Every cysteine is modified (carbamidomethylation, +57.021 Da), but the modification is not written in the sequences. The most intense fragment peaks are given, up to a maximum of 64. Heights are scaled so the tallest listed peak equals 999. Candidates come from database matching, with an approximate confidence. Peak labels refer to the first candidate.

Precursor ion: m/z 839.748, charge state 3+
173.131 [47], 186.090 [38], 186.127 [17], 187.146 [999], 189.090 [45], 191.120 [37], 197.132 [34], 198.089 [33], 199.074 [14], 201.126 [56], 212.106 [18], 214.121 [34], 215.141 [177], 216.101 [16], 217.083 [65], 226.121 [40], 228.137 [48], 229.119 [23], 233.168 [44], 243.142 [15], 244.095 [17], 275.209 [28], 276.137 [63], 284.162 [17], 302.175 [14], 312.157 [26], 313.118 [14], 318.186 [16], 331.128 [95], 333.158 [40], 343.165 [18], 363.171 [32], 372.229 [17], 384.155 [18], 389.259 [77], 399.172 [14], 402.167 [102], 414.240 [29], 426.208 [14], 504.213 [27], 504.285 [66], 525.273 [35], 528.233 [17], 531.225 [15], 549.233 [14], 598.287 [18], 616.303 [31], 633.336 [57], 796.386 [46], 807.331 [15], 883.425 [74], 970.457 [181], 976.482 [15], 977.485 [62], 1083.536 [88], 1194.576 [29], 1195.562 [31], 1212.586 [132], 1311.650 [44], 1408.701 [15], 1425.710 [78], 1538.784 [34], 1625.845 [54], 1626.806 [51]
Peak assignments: 275.21 = y2+, 389.26 = y3+, 504.29 = y4+, 633.34 = y5+, 796.39 = y6+, 883.43 = y7+, 970.46 = y8+, 1083.54 = y9+, 1212.59 = y10+, 1311.65 = y11+, 1425.71 = y12+, 1538.78 = y13+, 1625.85 = y14+, 215.14 = b2+, 302.18 = b3+, 616.30 = b6+, 372.23 = y3-NH3+, 1194.58 = y10-H2O+, 1195.56 = y10-NH3+, 1408.70 = y12-NH3+, 977.49 = y17-H2O++, 197.13 = b2-H2O+, 284.16 = b3-H2O+, 528.23 = b5-NH3+, 598.29 = b6-H2O+, 187.15 = a2+, 173.13 = int. IS-CO, 186.09 = int. NA, 186.13 = int. NV-CO, 189.09 = int. SE-CO, 198.09 = int. QS-H2O, 199.07 = int. SE-H2O, 201.13 = int. IS, 214.12 = int. NV, 216.10 = int. QS, 217.08 = int. SE, 228.14 = int. LN, 229.12 = int. VE, 244.10 = int. EN, 276.14 = int. FQ, 313.12 = int. SEN-H2O, 331.13 = int. SEN, 333.16 = int. NAF, 343.17 = int. NVE, 363.17 = int. FQS, 402.17 = int. SENA, 414.24 = int. SLNV
Candidate peptides:
* TISENAFQSLNVEISSYEDNKK via the M+1 peak [more likely than not, 80%]
* TISENAFQ[+0.9840]SLNVEISSYEDNKK [less likely, 10%]

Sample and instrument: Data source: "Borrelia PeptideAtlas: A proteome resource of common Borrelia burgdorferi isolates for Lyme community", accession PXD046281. The specimen is from Borreliella burgdorferi. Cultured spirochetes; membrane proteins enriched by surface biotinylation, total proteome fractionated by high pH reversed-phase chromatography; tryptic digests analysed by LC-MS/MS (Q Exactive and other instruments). Experimental condition: strain: B31; time: stationary phase; method: Q Exactive.